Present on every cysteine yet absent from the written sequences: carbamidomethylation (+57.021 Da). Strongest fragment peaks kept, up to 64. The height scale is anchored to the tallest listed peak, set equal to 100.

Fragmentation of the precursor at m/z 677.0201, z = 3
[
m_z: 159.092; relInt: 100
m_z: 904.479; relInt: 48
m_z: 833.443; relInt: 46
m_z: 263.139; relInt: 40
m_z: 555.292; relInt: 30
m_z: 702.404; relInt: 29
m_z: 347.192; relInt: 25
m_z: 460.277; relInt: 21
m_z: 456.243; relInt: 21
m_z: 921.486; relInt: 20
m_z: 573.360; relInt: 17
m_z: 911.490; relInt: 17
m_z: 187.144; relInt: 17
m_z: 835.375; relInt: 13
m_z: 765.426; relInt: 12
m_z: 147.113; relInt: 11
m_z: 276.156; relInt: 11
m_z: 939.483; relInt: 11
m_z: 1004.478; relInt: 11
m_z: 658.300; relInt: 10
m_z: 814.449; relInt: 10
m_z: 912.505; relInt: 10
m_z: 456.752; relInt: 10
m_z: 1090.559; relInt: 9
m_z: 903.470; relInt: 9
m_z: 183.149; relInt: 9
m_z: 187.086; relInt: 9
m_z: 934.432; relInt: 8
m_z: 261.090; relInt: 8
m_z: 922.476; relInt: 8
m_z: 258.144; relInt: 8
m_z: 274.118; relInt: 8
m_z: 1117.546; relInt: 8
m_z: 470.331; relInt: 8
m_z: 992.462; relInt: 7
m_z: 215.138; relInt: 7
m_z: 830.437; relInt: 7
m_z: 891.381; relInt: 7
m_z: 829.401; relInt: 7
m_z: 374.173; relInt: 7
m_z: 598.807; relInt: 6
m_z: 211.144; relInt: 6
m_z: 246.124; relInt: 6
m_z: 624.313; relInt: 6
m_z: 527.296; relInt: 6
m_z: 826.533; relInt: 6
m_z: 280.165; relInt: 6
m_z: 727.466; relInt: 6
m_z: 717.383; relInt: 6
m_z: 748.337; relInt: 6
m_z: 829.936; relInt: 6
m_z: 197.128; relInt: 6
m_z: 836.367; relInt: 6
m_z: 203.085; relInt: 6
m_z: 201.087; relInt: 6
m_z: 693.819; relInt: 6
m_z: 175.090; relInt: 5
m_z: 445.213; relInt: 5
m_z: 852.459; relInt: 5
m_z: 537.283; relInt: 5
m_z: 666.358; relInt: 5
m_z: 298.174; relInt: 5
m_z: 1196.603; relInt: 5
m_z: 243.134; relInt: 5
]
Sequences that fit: {"VPTWAPLSSWAMELLAEK": "99%"}
Formula: C95H145N21O26S
Calculated mass: 2028.0390 Da
Error: -0.3 ppm
Share of listed intensity explained: 64%
Residues whose order the peaks leave open: V1-P2, W4-A5, P6-L7
Identified fragments: 147.113 = y1, 159.092 = Imm-W, 175.090 = int(AM-CO), 183.149 = int(PL-CO), 197.128 = b2, 201.087 = int(AE), 203.085 = int(AM), 211.144 = int(PL), 215.138 = int(EL-CO), 243.134 = int(EL), 246.124 = int(SW-CO), 258.144 = y2-H2O, 261.090 = int(ME), 274.118 = int(SW), 276.156 = y2, 280.165 = b3-H2O, 298.174 = b3, 347.192 = y3, 374.173 = int(MEL), 445.213 = int(AMEL), 460.277 = y4, 527.296 = a5, 537.283 = b5-H2O, 555.292 = b5, 573.360 = y5, 666.358 = int(PTWAPL), 702.404 = y6, 765.426 = b7, 833.443 = y7, 852.459 = b8, 904.479 = y8, 921.486 = b9-H2O, 939.483 = b9, 1090.559 = y9, 1196.603 = b11

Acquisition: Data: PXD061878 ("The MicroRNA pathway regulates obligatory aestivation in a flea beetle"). Sampled organism(s): Psylliodes chrysocephalus. Proteins were cut into peptides with trypsin. Fragmentation was carried out by HCD, with Q Exactive as the instrument.